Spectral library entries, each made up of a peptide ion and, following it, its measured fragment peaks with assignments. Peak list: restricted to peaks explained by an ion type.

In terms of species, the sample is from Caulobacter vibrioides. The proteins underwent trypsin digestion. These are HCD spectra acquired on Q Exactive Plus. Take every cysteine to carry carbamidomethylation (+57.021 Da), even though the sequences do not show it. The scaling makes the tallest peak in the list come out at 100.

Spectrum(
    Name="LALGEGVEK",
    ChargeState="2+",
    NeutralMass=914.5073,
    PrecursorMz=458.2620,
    ms2={72.082: (9.0, "V immonium"), 86.097: (100.0, "L/I immonium"), 157.134: (31.3, "a2+"), 185.128: (20.9, "b2+"), 276.156: (6.1, "y2+"), 432.246: (6.3, "y4+"), 618.303: (13.4, "y6+"), 731.393: (16.4, "y7+"), 802.428: (9.3, "y8+")}
)
Certainty: 99%